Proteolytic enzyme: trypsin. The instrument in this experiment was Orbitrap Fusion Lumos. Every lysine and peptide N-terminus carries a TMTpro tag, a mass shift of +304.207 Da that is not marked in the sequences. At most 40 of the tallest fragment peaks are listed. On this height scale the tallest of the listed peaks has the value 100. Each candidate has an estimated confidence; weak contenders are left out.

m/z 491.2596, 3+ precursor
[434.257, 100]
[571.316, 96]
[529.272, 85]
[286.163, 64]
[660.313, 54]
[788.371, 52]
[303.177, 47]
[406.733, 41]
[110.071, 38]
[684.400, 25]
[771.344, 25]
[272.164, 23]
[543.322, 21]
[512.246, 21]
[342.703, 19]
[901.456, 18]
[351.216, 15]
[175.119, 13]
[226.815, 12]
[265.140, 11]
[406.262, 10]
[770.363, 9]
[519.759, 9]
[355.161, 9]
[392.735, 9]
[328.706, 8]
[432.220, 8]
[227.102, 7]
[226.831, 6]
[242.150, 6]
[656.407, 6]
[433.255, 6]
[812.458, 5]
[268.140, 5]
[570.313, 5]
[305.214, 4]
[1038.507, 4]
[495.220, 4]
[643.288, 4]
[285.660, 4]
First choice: EHLQMPEQR [very strong, 99%]
Precursor error: -0.3 ppm | Bond coverage: 8 of 8 | Measured neutral mass: 1470.757 Da
Peak annotations:
mz,ion
175.119,y1+
303.177,y2+
432.220,y3+
529.272,y4+
265.140,y4++
660.313,y5+
788.371,y6+
901.456,y7+
1038.507,y8+
519.759,y8++
434.257,b1+
571.316,b2+
286.163,b2++
684.400,b3+
342.703,b3++
812.458,b4+
406.733,b4++
512.246,y4-NH3+
643.288,y5-NH3+
770.363,y6-H2O+
771.344,y6-NH3+
406.262,a1+
543.322,a2+
656.407,a3+
227.102,int. PE
242.150,int. LQ
355.161,int. PEQ
110.071,immonium H
305.214,intact tag